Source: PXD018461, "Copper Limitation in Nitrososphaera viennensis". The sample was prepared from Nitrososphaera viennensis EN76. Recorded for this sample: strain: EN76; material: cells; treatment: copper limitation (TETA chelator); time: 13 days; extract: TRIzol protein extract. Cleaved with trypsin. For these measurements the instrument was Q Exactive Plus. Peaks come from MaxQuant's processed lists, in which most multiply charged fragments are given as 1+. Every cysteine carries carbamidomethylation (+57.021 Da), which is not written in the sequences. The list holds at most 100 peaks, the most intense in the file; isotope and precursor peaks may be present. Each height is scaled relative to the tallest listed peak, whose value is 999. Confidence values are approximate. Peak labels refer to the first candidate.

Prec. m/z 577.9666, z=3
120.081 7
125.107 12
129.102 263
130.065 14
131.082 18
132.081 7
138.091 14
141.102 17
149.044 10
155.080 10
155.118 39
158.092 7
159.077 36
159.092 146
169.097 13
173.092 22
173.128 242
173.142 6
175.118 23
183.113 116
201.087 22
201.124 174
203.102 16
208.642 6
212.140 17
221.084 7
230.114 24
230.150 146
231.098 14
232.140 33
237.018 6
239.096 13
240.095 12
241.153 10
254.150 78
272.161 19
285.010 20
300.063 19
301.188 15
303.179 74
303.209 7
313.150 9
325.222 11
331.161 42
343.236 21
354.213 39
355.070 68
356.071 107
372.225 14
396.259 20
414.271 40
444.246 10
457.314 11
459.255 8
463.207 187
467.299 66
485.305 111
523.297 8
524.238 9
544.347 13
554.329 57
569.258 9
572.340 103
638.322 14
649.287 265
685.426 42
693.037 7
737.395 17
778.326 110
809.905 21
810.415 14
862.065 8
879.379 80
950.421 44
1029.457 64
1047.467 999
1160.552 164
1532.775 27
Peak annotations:
* 131.082 = internal SA-28
* 141.102 = internal PA-28
* 155.080 = internal AT-18
* 158.092 = y(1)-17
* 159.077 = internal SA
* 159.092 = imm W
* 169.097 = internal PA
* 173.092 = internal AT
* 173.128 = a(2)
* 175.118 = y(1)
* 183.113 = b(2)-18
* 201.124 = b(2)
* 203.102 = internal TE-28
* 212.140 = internal TK-18
* 230.114 = internal SAA
* 230.150 = internal TK
* 231.098 = internal TE
* 232.140 = y(2)
* 254.150 = b(3)-18
* 272.161 = b(3)
* 301.188 = internal ATK
* 303.179 = y(3)
* 325.222 = internal TKL-18
* 331.161 = internal SAAT
* 343.236 = internal TKL
* 372.225 = internal AATK
* 414.271 = internal ATKL
* 444.246 = b(5)
* 463.207 = y(4)
* 524.238 = y(9)^2+
* 544.347 = a(6)
* 554.329 = b(6)-18
* 572.340 = b(6)
* 649.287 = y(5)
* 685.426 = b(7)
* 778.326 = y(6)
* 809.905 = y(15)^2+
* 879.379 = y(7)
* 950.421 = y(8)
* 1029.457 = y(9)-18
* 1047.467 = y(9)
* 1160.552 = y(10)
First choice: LSAATKLPATEWCAGR (confidence 99%)
Theoretical neutral mass: 1730.8774 Da
Precursor mass error: +0.3 ppm
Intensity explained: 77%
Protein: Putative PLP-dependent glutamine-scyllo-inositol transaminase (NVIE_023850, A0A060HT36)
Species: Nitrososphaera viennensis
Measured neutral mass: 1730.878 Da
Residues the ladder does not order: A4-T5